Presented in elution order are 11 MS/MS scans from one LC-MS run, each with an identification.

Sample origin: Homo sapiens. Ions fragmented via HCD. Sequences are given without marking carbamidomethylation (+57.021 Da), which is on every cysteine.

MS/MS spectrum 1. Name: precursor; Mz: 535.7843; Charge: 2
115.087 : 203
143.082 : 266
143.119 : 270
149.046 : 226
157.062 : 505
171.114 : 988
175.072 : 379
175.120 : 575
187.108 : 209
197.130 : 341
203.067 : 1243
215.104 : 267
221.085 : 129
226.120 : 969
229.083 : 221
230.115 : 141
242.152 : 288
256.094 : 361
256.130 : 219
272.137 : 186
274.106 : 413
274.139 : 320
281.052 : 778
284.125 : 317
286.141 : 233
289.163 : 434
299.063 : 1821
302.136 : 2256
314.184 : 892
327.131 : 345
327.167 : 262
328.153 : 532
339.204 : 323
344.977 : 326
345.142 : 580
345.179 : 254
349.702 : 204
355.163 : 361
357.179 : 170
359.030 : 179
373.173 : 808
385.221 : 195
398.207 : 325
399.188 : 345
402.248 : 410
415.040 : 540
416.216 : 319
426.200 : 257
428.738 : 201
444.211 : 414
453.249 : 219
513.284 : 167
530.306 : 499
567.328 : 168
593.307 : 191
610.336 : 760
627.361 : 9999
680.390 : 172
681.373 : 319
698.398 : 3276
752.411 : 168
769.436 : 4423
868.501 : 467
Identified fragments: {"175.12": "y1", "289.16": "y2", "402.25": "y3", "530.31": "y4", "627.36": "y5", "314.18": "y5^2", "698.40": "y6", "349.70": "y6^2", "769.44": "y7", "385.22": "y7^2", "868.50": "y8", "203.07": "b2", "302.14": "b3", "373.17": "b4", "444.21": "b5", "272.14": "y2-17", "513.28": "y4-17", "610.34": "y5-17", "681.37": "y6-17", "752.41": "y7-17", "284.13": "b3-18", "355.16": "b4-18", "426.20": "b5-18", "175.07": "a2", "274.14": "a3", "345.18": "a4", "416.22": "a5", "115.09": "internal AA-28", "143.08": "internal AA", "143.12": "internal VA-28", "171.11": "internal VA", "187.11": "internal DV-28", "215.10": "internal DV", "226.12": "internal PQ", "242.15": "internal QI", "286.14": "internal DVA", "339.20": "internal PQI", "357.18": "internal DVAA", "453.25": "internal PQIN"}
First choice: SDVAAPQINR - confident
Molecular formula: C44H75N15O16; From protein: DCC-interacting protein 13-beta (APPL2, Q8NEU8); Neutral mass: 1069.554 Da

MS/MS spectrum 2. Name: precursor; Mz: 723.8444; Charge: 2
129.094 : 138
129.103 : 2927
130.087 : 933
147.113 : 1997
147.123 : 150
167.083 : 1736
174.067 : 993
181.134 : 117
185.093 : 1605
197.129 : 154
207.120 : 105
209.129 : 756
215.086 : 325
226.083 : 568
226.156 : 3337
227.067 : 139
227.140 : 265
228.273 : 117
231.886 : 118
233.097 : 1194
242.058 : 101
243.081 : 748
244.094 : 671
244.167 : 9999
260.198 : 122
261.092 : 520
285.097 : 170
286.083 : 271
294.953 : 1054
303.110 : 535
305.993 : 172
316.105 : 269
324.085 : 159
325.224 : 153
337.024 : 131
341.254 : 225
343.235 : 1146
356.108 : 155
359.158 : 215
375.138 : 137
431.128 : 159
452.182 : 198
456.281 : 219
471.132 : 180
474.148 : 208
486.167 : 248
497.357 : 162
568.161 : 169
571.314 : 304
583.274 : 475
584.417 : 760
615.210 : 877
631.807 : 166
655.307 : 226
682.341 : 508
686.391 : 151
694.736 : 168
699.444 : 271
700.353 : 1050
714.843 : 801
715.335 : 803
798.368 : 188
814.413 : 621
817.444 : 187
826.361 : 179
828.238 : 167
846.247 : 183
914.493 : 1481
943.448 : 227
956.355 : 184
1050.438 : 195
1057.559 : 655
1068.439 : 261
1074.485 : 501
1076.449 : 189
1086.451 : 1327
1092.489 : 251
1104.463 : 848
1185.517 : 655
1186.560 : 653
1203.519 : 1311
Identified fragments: {"147.11": "y1", "244.17": "y2", "343.24": "y3", "584.42": "y5", "699.44": "y6", "1057.56": "y9", "261.09": "b2", "1104.46": "b9", "1203.52": "b10", "129.10": "y1-18", "130.09": "y1-17", "226.16": "y2-18", "227.14": "y2-17", "325.22": "y3-18", "243.08": "b2-18", "486.17": "b4-18", "615.21": "b5-18", "846.25": "b7-17", "1086.45": "b9-18", "1185.52": "b10-18", "233.10": "a2", "714.84": "parent-18^2", "715.34": "parent-17^2", "197.13": "internal VP", "226.08": "internal EN-18", "244.09": "internal EN", "341.25": "internal KIV", "359.16": "internal N(+0.98)DK", "375.14": "internal MEN", "456.28": "internal DKIV", "474.15": "internal NEN(+0.98)D"}
First choice: EMENEN(+0.98)DKIVPK - confident
Molecular formula: C60H99N15O24S; From protein: DCC-interacting protein 13-beta (APPL2, Q8NEU8); Neutral mass: 1445.674 Da

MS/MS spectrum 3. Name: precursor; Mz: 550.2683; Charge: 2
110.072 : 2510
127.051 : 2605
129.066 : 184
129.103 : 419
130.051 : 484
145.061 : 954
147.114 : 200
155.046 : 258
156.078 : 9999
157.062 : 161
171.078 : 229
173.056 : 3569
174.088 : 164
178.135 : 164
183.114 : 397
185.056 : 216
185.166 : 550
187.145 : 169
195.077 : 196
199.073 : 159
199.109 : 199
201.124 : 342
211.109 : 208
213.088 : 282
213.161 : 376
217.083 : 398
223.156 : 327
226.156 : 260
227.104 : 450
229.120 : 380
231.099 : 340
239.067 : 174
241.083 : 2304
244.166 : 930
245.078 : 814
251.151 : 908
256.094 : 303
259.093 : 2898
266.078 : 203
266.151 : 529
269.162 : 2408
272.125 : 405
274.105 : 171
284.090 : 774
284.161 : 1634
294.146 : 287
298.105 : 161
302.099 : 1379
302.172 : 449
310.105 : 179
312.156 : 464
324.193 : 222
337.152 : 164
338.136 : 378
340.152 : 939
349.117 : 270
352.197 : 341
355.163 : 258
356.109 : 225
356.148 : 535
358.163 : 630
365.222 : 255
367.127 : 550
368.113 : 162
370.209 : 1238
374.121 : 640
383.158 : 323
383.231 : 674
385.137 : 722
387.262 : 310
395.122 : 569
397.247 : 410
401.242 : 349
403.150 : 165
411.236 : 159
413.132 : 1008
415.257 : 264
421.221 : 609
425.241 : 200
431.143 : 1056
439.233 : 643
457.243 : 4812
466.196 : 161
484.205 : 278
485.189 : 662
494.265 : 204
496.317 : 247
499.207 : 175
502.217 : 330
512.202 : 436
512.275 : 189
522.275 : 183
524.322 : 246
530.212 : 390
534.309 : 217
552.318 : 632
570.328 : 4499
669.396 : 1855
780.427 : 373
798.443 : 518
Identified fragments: {"156.08": "y1", "269.16": "y2", "370.21": "y3", "457.24": "y4", "570.33": "y5", "669.40": "y6", "798.44": "y7", "173.06": "b2", "302.10": "b3", "431.14": "b4", "530.21": "b5", "251.15": "y2-18", "352.20": "y3-18", "439.23": "y4-18", "552.32": "y5-18", "780.43": "y7-18", "155.05": "b2-18", "284.09": "b3-18", "413.13": "b4-18", "512.20": "b5-18", "145.06": "a2", "274.11": "a3", "403.15": "a4", "502.22": "a5", "183.11": "internal IS-18", "185.17": "internal VI-28", "201.12": "internal IS", "211.11": "internal EV-18", "213.16": "internal VI", "217.08": "internal DE-28", "229.12": "internal EV", "231.10": "internal EE-28", "241.08": "internal EE-18", "245.08": "internal DE", "259.09": "internal EE", "284.16": "internal IST-18", "302.17": "internal IST", "340.15": "internal EEV-18", "356.11": "internal DEE-18", "358.16": "internal EEV", "374.12": "internal DEE", "401.24": "internal VIST", "415.26": "internal ISTL", "110.07": "imm(H)"}
First choice: GDEEVISTLH - confident
Molecular formula: C46H74N12O19; From protein: DCC-interacting protein 13-beta (APPL2, Q8NEU8); Neutral mass: 1098.522 Da

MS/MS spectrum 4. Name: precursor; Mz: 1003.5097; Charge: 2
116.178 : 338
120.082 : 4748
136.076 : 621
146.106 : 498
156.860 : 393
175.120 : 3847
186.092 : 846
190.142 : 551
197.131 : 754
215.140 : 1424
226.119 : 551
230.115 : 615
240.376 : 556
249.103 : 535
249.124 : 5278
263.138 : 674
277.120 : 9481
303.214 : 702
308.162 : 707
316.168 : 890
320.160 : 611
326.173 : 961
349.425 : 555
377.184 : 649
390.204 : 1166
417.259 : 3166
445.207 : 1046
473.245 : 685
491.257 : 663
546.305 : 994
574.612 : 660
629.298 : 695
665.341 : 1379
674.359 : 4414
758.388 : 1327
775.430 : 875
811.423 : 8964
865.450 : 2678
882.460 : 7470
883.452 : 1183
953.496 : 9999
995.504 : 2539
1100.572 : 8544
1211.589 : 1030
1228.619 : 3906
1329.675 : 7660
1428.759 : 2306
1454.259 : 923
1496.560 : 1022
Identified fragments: {"175.12": "y1", "303.21": "y2", "417.26": "y3", "546.31": "y4", "674.36": "y5", "811.42": "y6", "882.46": "y7", "953.50": "y8", "1100.57": "y9", "1228.62": "y10", "1329.68": "y11", "665.34": "y11^2", "1428.76": "y12", "758.39": "y13^2", "865.45": "y15^2", "277.12": "b2", "390.20": "b3", "491.26": "b4", "1211.59": "y10-17", "473.25": "b4-18", "249.12": "a2", "197.13": "internal LT-18", "215.14": "internal LT", "230.12": "internal TQ", "377.18": "internal TQF", "120.08": "imm(F)"}
First choice: FELTSVTQFAAHQENKR - confident
Molecular formula: C88H136N26O28; From protein: DCC-interacting protein 13-beta (APPL2, Q8NEU8); Neutral mass: 2005.005 Da

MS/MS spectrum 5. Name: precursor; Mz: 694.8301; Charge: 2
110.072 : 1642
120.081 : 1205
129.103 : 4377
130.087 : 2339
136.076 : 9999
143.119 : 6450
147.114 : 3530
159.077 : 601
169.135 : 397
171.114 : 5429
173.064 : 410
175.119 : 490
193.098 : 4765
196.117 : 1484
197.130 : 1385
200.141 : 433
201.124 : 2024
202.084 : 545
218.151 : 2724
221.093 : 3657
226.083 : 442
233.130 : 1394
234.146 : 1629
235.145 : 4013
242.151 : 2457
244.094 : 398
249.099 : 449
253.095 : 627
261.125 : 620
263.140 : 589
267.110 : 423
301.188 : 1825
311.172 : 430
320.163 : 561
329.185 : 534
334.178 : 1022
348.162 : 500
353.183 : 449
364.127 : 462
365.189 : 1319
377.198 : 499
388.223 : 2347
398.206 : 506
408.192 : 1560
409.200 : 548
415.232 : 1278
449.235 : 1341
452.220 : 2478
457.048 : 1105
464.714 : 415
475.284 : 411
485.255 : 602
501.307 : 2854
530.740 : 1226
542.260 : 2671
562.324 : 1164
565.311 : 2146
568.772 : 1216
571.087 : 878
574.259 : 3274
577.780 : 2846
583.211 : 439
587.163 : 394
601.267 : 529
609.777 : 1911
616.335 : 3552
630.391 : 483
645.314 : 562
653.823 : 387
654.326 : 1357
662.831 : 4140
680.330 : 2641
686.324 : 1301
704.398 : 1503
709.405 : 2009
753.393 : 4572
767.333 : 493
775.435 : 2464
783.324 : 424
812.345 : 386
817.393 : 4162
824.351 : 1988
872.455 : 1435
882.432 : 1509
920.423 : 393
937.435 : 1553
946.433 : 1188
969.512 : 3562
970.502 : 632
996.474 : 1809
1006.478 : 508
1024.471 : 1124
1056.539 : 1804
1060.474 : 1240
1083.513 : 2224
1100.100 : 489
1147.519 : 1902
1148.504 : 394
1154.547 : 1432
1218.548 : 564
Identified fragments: {"147.11": "y1", "218.15": "y2", "365.19": "y3", "452.22": "y4", "565.31": "y5", "680.33": "y6", "817.39": "y7", "409.20": "y7^2", "946.43": "y8", "1060.47": "y9", "530.74": "y9^2", "1147.52": "y10", "574.26": "y10^2", "1218.55": "y11", "609.78": "y11^2", "171.11": "b2", "242.15": "b3", "329.19": "b4", "824.35": "b8", "937.44": "b9", "1024.47": "b10", "129.10": "y1-18", "130.09": "y1-17", "200.14": "y2-18", "201.12": "y2-17", "348.16": "y3-17", "388.22": "y4-64", "501.31": "y5-64", "616.34": "y6-64", "753.39": "y7-64", "377.20": "y7-64^2", "882.43": "y8-64", "464.71": "y8-18^2", "1083.51": "y10-64", "542.26": "y10-64^2", "1154.55": "y11-64", "577.78": "y11-64^2", "601.27": "y11-17^2", "311.17": "b4-18", "920.42": "b9-17", "1006.48": "b10-18", "143.12": "a2", "301.19": "a4", "996.47": "a10", "662.83": "parent-64^2", "686.32": "parent-17^2", "110.07": "imm(H)"}
First choice: GLASNEHDLSM(+15.99)AK - confident
Molecular formula: C56H93N17O22S; From protein: DCC-interacting protein 13-beta (APPL2, Q8NEU8); Neutral mass: 1387.646 Da

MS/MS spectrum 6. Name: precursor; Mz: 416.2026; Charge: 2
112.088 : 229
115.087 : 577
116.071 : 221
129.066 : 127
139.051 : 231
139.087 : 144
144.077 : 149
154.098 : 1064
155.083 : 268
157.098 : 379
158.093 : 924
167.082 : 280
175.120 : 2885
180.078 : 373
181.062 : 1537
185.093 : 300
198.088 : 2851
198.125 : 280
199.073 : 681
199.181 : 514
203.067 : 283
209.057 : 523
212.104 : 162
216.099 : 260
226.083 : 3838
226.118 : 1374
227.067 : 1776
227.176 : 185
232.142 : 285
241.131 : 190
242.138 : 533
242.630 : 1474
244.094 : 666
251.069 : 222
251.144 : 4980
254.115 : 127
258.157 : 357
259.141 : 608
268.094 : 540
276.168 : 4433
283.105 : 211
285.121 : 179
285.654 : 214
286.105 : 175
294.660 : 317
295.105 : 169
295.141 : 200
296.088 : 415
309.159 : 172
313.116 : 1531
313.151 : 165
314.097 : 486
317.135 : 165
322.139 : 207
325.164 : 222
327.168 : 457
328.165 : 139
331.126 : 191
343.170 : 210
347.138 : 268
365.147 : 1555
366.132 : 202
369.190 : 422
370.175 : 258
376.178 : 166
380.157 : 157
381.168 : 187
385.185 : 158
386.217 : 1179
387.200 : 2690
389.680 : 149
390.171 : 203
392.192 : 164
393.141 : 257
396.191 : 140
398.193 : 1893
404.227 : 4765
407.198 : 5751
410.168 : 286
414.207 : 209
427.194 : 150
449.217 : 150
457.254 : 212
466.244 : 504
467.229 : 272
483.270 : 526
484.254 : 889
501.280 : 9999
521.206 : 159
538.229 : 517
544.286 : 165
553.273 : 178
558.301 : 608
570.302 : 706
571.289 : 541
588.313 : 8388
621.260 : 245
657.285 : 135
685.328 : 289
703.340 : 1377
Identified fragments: {"175.12": "y1", "276.17": "y2", "404.23": "y3", "501.28": "y4", "251.14": "y4^2", "588.31": "y5", "294.66": "y5^2", "703.34": "y6", "244.09": "b2", "331.13": "b3", "657.29": "b6", "158.09": "y1-17", "258.16": "y2-18", "259.14": "y2-17", "386.22": "y3-18", "387.20": "y3-17", "483.27": "y4-18", "484.25": "y4-17", "242.14": "y4-18^2", "242.63": "y4-17^2", "570.30": "y5-18", "571.29": "y5-17", "285.65": "y5-18^2", "685.33": "y6-18", "343.17": "y6-18^2", "226.08": "b2-18", "227.07": "b2-17", "313.12": "b3-18", "314.10": "b3-17", "410.17": "b4-18", "538.23": "b5-18", "216.10": "a2", "407.20": "parent-18^2", "157.10": "internal SP-28", "167.08": "internal SP-18", "185.09": "internal SP", "198.13": "internal PQ-28", "203.07": "internal DS", "226.12": "internal PQ", "295.14": "internal SPQ-18", "309.16": "internal PQT-18", "313.15": "internal SPQ", "327.17": "internal PQT", "112.09": "imm(R-17)"}
First choice: QDSPQTR - confident
Molecular formula: C32H54N12O14; From protein: DCC-interacting protein 13-beta (APPL2, Q8NEU8); Neutral mass: 830.391 Da

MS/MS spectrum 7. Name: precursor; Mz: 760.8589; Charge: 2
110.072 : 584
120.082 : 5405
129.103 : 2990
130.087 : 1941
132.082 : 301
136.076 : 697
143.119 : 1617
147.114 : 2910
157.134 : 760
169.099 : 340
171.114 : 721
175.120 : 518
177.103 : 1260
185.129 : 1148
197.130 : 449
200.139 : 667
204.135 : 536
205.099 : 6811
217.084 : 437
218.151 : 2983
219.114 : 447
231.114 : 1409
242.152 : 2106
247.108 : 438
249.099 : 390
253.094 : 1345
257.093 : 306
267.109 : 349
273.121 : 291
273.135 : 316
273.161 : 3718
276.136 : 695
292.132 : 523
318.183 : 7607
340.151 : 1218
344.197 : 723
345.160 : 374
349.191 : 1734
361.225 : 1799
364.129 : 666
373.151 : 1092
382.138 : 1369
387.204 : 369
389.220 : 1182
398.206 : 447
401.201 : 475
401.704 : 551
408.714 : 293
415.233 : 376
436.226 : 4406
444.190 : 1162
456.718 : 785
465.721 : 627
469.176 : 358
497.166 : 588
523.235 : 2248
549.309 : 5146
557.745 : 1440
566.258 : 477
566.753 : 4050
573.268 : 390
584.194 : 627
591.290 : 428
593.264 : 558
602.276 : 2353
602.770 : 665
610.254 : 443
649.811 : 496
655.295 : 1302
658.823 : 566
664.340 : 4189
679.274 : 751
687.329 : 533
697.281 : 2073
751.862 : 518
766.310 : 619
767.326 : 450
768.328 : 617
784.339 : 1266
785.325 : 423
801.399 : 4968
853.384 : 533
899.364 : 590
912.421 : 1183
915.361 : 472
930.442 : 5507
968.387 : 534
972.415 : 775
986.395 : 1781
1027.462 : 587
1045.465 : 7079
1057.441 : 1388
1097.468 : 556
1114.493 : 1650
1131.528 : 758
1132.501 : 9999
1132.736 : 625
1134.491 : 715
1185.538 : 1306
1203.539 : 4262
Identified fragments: {"147.11": "y1", "218.15": "y2", "349.19": "y3", "436.23": "y4", "549.31": "y5", "664.34": "y6", "801.40": "y7", "401.20": "y7^2", "930.44": "y8", "465.72": "y8^2", "1045.47": "y9", "523.24": "y9^2", "1132.50": "y10", "566.75": "y10^2", "1203.54": "y11", "602.28": "y11^2", "658.82": "y12^2", "687.33": "y13^2", "205.10": "b2", "318.18": "b3", "389.22": "b4", "591.29": "b6", "972.42": "b9", "129.10": "y1-18", "130.09": "y1-17", "200.14": "y2-18", "912.42": "y8-18", "456.72": "y8-18^2", "1027.46": "y9-18", "1114.49": "y10-18", "557.75": "y10-18^2", "1185.54": "y11-18", "593.26": "y11-18^2", "649.81": "y12-18^2", "573.27": "b6-18", "177.10": "a2", "361.23": "a4", "751.86": "parent-18^2", "143.12": "internal GL-28", "157.13": "internal LA-28", "171.11": "internal GL", "185.13": "internal LA", "242.15": "internal GLA", "249.10": "internal EH-18", "253.09": "internal HD", "267.11": "internal EH", "364.13": "internal N(+0.98)EH-18", "382.14": "internal N(+0.98)EH", "497.17": "internal N(+0.98)EHD", "110.07": "imm(H)", "120.08": "imm(F)"}
First choice: FGLASN(+0.98)EHDLSMAK - confident
Molecular formula: C65H101N17O23S; From protein: DCC-interacting protein 13-beta (APPL2, Q8NEU8); Neutral mass: 1519.703 Da

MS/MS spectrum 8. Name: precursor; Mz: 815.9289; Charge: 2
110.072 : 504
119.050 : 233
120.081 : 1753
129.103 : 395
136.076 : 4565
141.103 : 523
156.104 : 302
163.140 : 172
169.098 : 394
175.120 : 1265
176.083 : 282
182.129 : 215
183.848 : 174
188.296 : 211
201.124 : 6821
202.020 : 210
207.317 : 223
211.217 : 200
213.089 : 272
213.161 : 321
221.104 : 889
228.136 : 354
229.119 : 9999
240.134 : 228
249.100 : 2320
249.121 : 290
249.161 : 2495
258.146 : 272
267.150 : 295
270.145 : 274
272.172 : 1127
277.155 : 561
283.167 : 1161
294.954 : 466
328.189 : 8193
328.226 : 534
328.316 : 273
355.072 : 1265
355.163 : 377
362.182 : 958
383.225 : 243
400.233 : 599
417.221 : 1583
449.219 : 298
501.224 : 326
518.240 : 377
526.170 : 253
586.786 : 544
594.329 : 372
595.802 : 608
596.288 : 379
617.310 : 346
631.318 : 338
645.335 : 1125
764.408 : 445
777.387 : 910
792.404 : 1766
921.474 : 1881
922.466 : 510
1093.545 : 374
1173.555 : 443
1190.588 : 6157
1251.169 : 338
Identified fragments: {"175.12": "y1", "417.22": "y3", "645.34": "y5", "792.40": "y6", "1190.59": "y10", "595.80": "y10^2", "229.12": "b2", "328.19": "b3", "1173.56": "y10-17", "586.79": "y10-18^2", "201.12": "a2", "141.10": "internal PA-28", "169.10": "internal PA", "213.16": "internal IV", "270.15": "internal PAT", "120.08": "imm(F)"}
First choice: DIVLPATEFLDQNR - confident
Molecular formula: C72H115N19O24; From protein: DCC-interacting protein 13-beta (APPL2, Q8NEU8); Neutral mass: 1629.843 Da

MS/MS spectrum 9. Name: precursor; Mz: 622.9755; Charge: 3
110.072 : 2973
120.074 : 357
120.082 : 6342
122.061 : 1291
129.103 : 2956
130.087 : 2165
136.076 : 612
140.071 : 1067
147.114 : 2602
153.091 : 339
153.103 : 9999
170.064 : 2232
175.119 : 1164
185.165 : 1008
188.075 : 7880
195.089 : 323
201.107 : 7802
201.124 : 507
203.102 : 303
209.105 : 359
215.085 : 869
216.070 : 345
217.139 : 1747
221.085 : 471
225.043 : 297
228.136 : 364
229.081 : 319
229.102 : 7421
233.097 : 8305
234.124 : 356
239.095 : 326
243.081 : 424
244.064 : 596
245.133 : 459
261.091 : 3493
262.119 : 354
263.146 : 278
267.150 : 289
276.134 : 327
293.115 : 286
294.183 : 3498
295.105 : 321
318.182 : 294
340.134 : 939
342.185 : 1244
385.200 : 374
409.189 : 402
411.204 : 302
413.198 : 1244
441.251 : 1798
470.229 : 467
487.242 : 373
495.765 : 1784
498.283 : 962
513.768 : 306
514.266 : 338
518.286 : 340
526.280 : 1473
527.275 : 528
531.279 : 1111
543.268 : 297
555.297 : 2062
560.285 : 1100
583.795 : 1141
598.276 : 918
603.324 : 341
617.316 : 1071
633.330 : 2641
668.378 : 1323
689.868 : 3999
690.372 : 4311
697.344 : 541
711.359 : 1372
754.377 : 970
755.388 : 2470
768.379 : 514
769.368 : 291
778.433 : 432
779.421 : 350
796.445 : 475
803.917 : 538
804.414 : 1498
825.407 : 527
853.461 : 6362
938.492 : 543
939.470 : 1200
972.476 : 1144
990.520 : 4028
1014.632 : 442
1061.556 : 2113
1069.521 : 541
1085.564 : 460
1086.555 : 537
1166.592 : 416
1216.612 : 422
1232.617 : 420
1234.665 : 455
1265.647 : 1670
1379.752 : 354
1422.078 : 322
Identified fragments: {"147.11": "y1", "294.18": "y2", "441.25": "y3", "555.30": "y4", "668.38": "y5", "796.45": "y6", "853.46": "y7", "990.52": "y8", "495.77": "y8^2", "1061.56": "y9", "531.28": "y9^2", "1265.65": "y11", "633.33": "y11^2", "689.87": "y12^2", "755.39": "y13^2", "803.92": "y14^2", "261.09": "b2", "129.10": "y1-18", "130.09": "y1-17", "779.42": "y6-17", "243.08": "b2-18", "340.13": "b3-18", "233.10": "a2", "195.09": "internal HG", "201.11": "internal PM-28", "209.11": "internal AH", "217.14": "internal MI-28", "228.14": "internal IN", "229.10": "internal PM", "234.12": "internal NF-28", "245.13": "internal MI", "262.12": "internal NF", "276.13": "internal GFA", "318.18": "internal IGF", "342.19": "internal PMI", "409.19": "internal NFF", "413.20": "internal GFAH", "617.32": "internal PMIGFA", "110.07": "imm(H)", "120.08": "imm(F)", "690.37": "y12^2 13C"}
First choice: MEPMIGFAHGQINFFK - confident
Molecular formula: C87H127N21O21S2; From protein: DCC-interacting protein 13-beta (APPL2, Q8NEU8); Neutral mass: 1865.905 Da

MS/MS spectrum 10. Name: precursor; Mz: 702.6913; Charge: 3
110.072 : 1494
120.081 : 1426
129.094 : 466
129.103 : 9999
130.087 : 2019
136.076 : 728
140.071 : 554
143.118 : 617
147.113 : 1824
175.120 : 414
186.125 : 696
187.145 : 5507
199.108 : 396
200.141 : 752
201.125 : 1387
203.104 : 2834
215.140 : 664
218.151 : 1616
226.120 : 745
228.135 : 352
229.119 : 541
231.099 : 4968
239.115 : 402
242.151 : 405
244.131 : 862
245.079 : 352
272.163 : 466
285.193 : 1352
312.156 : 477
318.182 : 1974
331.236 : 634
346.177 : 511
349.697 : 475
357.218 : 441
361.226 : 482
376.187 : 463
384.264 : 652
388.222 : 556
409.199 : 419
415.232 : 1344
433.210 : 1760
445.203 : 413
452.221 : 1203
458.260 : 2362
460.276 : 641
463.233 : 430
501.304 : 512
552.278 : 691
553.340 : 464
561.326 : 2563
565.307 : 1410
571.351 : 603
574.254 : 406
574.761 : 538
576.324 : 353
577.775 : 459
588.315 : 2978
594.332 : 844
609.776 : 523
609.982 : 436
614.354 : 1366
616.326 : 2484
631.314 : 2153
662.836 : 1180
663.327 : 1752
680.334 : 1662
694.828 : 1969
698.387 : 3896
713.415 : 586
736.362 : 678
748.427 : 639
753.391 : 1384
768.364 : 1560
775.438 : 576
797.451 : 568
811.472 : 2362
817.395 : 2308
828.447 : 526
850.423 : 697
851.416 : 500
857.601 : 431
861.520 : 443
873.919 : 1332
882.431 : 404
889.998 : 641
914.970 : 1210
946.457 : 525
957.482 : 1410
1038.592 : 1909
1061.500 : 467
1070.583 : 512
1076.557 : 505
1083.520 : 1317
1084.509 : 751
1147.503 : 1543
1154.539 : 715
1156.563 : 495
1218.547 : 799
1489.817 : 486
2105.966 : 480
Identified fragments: {"147.11": "y1", "218.15": "y2", "452.22": "y4", "565.31": "y5", "680.33": "y6", "817.40": "y7", "409.20": "y7^2", "1147.50": "y10", "574.25": "y10^2", "1218.55": "y11", "609.78": "y11^2", "694.83": "y13^2", "768.36": "y14^2", "882.43": "y16^2", "946.46": "y17^2", "631.31": "y17^3", "215.14": "b2", "458.26": "b4", "571.35": "b5", "775.44": "b7", "388.22": "b7^2", "129.10": "y1-18", "130.09": "y1-17", "200.14": "y2-18", "201.13": "y2-17", "501.30": "y5-64", "753.39": "y7-64", "577.78": "y11-64^2", "736.36": "y14-64^2", "850.42": "y16-64^2", "873.92": "y16-17^2", "553.34": "b5-18", "187.15": "a2", "242.15": "internal GLA", "272.16": "internal LAS", "318.18": "internal LFG", "376.19": "internal DLF", "433.21": "internal DLFG", "110.07": "imm(H)", "120.08": "imm(F)", "574.76": "y10^2 13C"}
First choice: TLKDLFGLASNEHDLSM(+15.99)AK - confident
Molecular formula: C91H148N24O31S; From protein: DCC-interacting protein 13-beta (APPL2, Q8NEU8); Neutral mass: 2105.052 Da

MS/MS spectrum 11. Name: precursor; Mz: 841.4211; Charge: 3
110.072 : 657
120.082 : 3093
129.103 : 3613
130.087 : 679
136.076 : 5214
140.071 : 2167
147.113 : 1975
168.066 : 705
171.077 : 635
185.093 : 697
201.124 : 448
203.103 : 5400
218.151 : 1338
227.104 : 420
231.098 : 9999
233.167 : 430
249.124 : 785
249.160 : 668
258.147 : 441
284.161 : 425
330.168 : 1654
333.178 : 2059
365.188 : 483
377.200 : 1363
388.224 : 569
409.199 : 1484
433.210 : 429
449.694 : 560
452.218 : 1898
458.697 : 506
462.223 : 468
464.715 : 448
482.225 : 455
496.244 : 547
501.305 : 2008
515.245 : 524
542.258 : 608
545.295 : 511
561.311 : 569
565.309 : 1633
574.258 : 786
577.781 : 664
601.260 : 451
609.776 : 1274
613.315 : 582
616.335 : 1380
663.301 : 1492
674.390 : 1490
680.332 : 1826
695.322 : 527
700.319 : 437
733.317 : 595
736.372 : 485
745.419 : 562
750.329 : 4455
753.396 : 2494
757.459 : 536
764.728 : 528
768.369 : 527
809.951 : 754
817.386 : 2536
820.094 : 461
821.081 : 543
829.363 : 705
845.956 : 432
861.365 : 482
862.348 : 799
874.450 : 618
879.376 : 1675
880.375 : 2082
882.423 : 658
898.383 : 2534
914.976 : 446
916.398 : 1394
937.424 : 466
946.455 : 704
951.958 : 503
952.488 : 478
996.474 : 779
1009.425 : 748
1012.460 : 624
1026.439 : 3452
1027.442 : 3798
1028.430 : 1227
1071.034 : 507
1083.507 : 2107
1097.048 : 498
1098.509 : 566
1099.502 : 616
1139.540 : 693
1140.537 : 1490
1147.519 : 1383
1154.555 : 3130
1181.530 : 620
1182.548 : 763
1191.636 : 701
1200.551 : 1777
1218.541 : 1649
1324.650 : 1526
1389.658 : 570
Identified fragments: {"147.11": "y1", "218.15": "y2", "365.19": "y3", "452.22": "y4", "565.31": "y5", "680.33": "y6", "817.39": "y7", "409.20": "y7^2", "1147.52": "y10", "574.26": "y10^2", "1218.54": "y11", "609.78": "y11^2", "768.37": "y14^2", "882.42": "y16^2", "946.46": "y17^2", "1097.05": "y20^2", "764.73": "y21^3", "231.10": "b2", "330.17": "b3", "874.45": "b8", "1191.64": "b11", "129.10": "y1-18", "130.09": "y1-17", "201.12": "y2-17", "388.22": "y4-64", "501.31": "y5-64", "616.34": "y6-64", "663.30": "y6-17", "753.40": "y7-64", "377.20": "y7-64^2", "464.72": "y8-18^2", "996.47": "y9-64", "1083.51": "y10-64", "542.26": "y10-64^2", "1154.56": "y11-64", "1200.55": "y11-18", "577.78": "y11-64^2", "601.26": "y11-17^2", "1324.65": "y13-64", "613.32": "b6-18", "1071.03": "b20-17^2", "203.10": "a2", "820.09": "parent-64^3", "433.21": "internal DLFG", "110.07": "imm(H)", "120.08": "imm(F)"}
First choice: TEVSTLKDLFGLASNEHDLSM(+15.99)AK - confident
Molecular formula: C108H176N28O39S; From protein: DCC-interacting protein 13-beta (APPL2, Q8NEU8); Neutral mass: 2521.241 Da